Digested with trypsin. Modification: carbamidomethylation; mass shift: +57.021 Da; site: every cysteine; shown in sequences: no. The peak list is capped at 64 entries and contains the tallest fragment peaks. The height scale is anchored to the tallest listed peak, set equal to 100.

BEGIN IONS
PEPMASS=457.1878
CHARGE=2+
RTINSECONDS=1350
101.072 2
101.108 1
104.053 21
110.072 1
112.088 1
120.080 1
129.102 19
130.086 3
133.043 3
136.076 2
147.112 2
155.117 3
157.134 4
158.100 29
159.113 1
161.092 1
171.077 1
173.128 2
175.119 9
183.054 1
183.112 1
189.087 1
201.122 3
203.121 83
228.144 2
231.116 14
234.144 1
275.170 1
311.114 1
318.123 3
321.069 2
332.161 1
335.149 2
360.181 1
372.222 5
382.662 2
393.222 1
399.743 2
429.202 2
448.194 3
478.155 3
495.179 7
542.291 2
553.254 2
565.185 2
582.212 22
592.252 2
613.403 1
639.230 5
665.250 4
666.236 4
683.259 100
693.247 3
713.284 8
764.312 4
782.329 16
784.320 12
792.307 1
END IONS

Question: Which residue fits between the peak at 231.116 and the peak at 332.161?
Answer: A difference of 101.045 is observed; it matches threonine (T), residue mass 101.048.

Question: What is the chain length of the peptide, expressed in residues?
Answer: 7 residues long.

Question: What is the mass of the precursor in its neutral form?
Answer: 912.361 Da, which is the difference m/z − 1.00728 multiplied by 2.

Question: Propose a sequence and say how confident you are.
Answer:
#1 MVTSCCR, almost certain

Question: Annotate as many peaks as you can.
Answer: 104.053 Imm-M | 112.088 Imm-R-NH3 | 133.043 Imm-C(cam) | 161.092 internal-TS-CO | 171.077 internal-TS-H2O | 173.128 internal-VT-CO | 175.119 y1 | 183.112 internal-VT-H2O | 189.087 internal-TS | 201.122 internal-VT | 203.121 a2 | 231.116 b2 | 318.123 y2-NH3 | 321.069 internal-CC | 332.161 b3 | 335.149 y2 | 382.662 y6-H2O²⁺ | 478.155 y3-NH3 | 495.179 y3 | 565.185 y4-NH3 | 582.212 y4 | 665.250 y5-H2O | 666.236 y5-NH3 | 683.259 y5 | 764.312 y6-H2O | 782.329 y6